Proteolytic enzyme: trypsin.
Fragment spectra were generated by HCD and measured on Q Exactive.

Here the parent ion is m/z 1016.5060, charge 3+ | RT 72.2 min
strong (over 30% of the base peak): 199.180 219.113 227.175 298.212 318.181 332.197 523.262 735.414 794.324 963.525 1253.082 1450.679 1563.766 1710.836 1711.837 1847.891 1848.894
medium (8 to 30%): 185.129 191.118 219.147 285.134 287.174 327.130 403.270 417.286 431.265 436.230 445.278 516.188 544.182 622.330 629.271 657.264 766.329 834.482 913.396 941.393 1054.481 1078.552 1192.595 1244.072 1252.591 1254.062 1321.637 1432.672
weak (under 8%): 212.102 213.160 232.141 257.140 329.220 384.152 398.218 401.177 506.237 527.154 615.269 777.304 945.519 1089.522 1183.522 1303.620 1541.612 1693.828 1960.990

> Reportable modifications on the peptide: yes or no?
Yes. On the peptide: carbamidomethylation on C10.

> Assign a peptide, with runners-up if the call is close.
* IIAFVPNDGC[Carbamidomethyl]LHFIEENDEVLVSGFGR 0.99

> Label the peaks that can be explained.
y2 232.141, y4 436.230, y5 523.262, y6 622.330, y7 735.414, y8 834.482, y9 963.525, y10 1078.552, y11 1192.595, y12 1321.637, y13 1450.679, y14 1563.766, y15 1710.836, y16 1847.891, y17 1960.990, y19 2+ 1089.522, b2 227.175, b3 298.212, b4 445.278, y5-NH3 506.237, y9-H2O 945.519, y12-H2O 1303.620, y13-H2O 1432.672, y22-NH3 2+ 1244.072, a2 199.180, a4 417.286, internal-IA 185.129, internal-AF-CO 191.118, internal-PN 212.102, internal-VL 213.160, internal-AF 219.113, internal-HF-CO 257.140, internal-HF 285.134, internal-AFV 318.181, internal-PND 327.130, internal-IAF 332.197, internal-PNDG 384.152, internal-LHF 398.218, internal-IAFV 431.265, internal-PNDGC[Carbamidomethyl] 544.182, internal-PNDGC[Carbamidomethyl]L 657.264, y15 iso1 1711.837, y16 iso1 1848.894